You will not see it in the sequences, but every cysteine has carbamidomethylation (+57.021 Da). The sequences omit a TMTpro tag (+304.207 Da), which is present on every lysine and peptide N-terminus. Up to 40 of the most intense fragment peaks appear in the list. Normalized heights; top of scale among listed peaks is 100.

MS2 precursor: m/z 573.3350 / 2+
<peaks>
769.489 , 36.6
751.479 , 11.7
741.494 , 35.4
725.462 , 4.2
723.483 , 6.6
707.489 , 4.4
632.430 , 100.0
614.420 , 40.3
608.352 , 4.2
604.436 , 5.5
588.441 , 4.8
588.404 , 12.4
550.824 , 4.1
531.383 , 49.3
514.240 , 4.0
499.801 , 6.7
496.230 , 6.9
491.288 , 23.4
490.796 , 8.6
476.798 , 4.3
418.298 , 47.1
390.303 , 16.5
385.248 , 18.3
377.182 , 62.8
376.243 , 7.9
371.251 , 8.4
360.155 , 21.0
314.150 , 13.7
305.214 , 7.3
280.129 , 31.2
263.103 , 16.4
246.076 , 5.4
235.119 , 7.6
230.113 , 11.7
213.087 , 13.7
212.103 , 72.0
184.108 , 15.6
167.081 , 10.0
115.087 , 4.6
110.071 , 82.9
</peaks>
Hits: {"IITHPNF": "99%"}
PTMs: only the fixed ones | Molecular formula: C48[13C]7H85N11[15N]2O13 | Precursor error: -0.9 ppm | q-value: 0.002 | Precursor neutral mass: 1144.655 Da
Peak identities: 110.071: immonium H | 184.108: internal PN-CO | 212.103: internal PN | 235.119: internal HP | 263.103: y2-NH3 | 280.129: y2 | 305.214: whole tag | 360.155: y3-NH3 | 376.243: b4-H2O^2 | 377.182: y3 | 385.248: b4^2 | 390.303: a1 | 418.298: b1 | 490.796: b6^2 | 496.230: y4-H2O | 514.240: y4 | 531.383: b2 | 604.436: a3 | 614.420: b3-H2O | 632.430: b3 | 741.494: a4 | 751.479: b4-H2O | 769.489: b4

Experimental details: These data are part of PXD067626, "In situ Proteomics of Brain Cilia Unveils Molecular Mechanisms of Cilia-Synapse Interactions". Sample species: Mus musculus. Experimental condition: extract: streptavidin-enriched biotinylated proteins; fraction: fraction 6. The digest was prepared with trypsin. The peptide ions were fragmented by HCD.